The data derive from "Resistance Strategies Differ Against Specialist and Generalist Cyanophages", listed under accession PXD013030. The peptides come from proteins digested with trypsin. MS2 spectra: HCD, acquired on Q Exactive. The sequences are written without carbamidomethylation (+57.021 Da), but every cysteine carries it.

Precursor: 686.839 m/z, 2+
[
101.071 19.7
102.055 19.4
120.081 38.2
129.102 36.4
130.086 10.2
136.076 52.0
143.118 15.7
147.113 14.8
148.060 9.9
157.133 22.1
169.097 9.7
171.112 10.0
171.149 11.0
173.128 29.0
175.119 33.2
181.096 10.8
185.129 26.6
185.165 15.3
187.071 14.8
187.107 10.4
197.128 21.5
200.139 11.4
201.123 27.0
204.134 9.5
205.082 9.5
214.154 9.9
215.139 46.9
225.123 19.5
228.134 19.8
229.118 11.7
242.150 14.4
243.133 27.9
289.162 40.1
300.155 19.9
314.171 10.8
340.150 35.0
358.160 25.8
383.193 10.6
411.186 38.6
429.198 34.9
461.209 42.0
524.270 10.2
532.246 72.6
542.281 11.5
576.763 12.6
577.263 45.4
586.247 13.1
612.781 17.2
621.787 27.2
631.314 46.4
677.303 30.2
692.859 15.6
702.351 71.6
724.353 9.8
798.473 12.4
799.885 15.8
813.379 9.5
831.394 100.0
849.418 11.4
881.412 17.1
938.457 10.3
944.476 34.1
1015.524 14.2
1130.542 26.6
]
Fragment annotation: 175.119 (y1), 289.162 (y3), 461.209 (y5), 532.246 (y6), 631.314 (y7), 702.351 (y8), 831.394 (y9), 944.476 (y10), 1015.524 (y11), 1130.542 (y12), 243.133 (b2), 358.160 (b3), 429.198 (b4), 542.281 (b5), 813.379 (y9-H2O), 225.123 (b2-H2O), 340.150 (b3-H2O), 411.186 (b4-H2O), 524.270 (b5-H2O), 724.353 (b7-H2O), 102.055 (a1), 215.139 (a2), 143.118 (AV-CO internal), 157.133 (AL-CO internal), 171.112 (AV internal), 185.129 (AL internal), 187.071 (DA internal), 201.123 (LD-CO internal), 228.134 (VAG internal), 229.118 (LD internal), 242.150 (AVA internal), 300.155 (LDA internal), 314.171 (ALE internal)
Leading candidate: ELDALEAVAGDGGR
ID confidence: 99%
Could also be: none
Formula: C56H93N17O23
Calculated monoisotopic mass: 1371.6630 Da
Intensity explained: 63%
Cleavages seen: 10 of 13
Measured neutral mass: 1371.663 Da